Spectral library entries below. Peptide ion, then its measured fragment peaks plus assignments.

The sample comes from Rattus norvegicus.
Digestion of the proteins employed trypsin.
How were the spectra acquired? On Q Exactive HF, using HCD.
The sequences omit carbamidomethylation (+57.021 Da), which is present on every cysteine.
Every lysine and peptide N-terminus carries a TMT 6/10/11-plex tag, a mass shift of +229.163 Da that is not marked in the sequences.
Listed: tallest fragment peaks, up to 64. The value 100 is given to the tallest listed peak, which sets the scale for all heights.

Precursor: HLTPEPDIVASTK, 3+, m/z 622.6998
101.07 / 22; 102.06 / 10 (immonium E); 110.07 / 42 (immonium H); 120.08 / 11; 136.08 / 28; 175.12 / 11;
213.09 / 27; 217.13 / 22; 217.16 / 11; 227.10 / 11; 230.17 / 58 (cleaved tag); 248.18 / 23;
298.18 / 8; 326.17 / 14 (internal PDI); 376.28 / 86 (y1); 385.23 / 8; 394.56 / 16; 404.23 / 13 (b5^2+);
428.25 / 9; 437.25 / 8; 437.58 / 23; 439.18 / 12 (internal PEPD); 443.25 / 21; 447.31 / 27;
461.25 / 9; 470.93 / 11; 471.26 / 12; 475.35 / 47; 477.33 / 20 (y2); 479.93 / 13;
480.26 / 100; 501.27 / 8 (b7-18^2+); 508.63 / 12; 510.27 / 53 (b7^2+); 517.95 / 17; 522.28 / 8;
522.81 / 28; 526.27 / 9; 552.82 / 8; 563.35 / 8 (b3-18); 564.36 / 54 (y3); 566.82 / 13 (b8^2+);
577.34 / 19; 581.36 / 51 (b3); 583.33 / 9; 590.37 / 29; 591.34 / 31; 594.38 / 8;
616.69 / 10 (precursor-18^3+); 617.37 / 10; 635.40 / 68 (y4); 655.86 / 40; 678.29 / 12; 719.89 / 28;
721.41 / 35; 722.40 / 10; 734.46 / 21 (y5); 807.46 / 37 (b5); 822.46 / 49; 854.97 / 13;
855.49 / 14; 855.99 / 16; 935.54 / 21; 1019.54 / 27 (b7)
Probability: 99%